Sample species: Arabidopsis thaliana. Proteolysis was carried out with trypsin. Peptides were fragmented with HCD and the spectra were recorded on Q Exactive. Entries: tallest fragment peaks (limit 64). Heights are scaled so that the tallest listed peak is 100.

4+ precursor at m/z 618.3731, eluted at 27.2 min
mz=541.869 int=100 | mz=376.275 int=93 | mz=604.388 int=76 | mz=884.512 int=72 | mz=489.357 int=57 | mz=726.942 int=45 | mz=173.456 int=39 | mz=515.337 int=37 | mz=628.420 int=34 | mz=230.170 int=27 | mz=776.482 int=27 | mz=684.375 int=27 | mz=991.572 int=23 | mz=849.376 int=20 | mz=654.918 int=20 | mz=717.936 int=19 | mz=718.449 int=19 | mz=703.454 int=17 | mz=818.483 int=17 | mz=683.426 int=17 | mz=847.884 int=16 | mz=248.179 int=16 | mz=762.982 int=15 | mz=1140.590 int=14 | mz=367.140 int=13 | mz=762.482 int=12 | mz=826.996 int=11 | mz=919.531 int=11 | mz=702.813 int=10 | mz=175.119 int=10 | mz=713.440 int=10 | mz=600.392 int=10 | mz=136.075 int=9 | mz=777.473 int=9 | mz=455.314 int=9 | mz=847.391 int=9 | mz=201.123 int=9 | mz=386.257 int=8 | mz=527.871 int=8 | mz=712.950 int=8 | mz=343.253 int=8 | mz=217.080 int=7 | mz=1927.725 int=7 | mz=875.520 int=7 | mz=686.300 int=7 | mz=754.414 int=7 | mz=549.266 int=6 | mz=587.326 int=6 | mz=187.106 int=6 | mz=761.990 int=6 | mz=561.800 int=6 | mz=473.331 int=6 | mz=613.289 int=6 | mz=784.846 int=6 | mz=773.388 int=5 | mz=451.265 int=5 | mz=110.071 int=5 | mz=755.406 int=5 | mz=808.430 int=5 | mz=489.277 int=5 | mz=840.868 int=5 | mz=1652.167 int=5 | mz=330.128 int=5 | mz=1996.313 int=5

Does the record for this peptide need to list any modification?
Yes, it has a TMT 6/10/11-plex tag on the N-terminus, a TMT 6/10/11-plex tag on K6 and a TMT 6/10/11-plex tag on K17.

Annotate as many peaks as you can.
187.106: int(SV), 201.123: int(VT), 217.080: int(TD), 230.170: cleaved tag, 330.128: int(DVD), 343.253: b1, 376.275: y1, 451.265: y6-H2O²⁺, 455.314: int(PK[TMT6plex]), 489.357: y2, 515.337: b3, 541.869: b6²⁺, 604.388: y3, 628.420: b4, 654.918: b8²⁺, 683.426: b9²⁺, 703.454: y4, 717.936: b10-H2O²⁺, 726.942: b10²⁺, 776.482: b11²⁺, 818.483: y5, 826.996: b12²⁺, 875.520: b13-H2O²⁺, 884.512: b13²⁺, 919.531: y6, 991.572: b15²⁺

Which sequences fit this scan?
[TMT6plex]-LTAIPK[TMT6plex]PEGSVTDVDLK[TMT6plex]
P(correct): 99%

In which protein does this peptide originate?
Probable desiccation-related protein LEA14 (LEA14, O03983), residues 16 to 32.

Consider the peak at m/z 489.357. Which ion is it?
The peak at m/z 489.357 is y2: the last 2 residues (LK), charge 1+.

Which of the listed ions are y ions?
y1, y2, y3, y4, y5 and y6.

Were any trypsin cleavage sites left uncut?
No missed sites.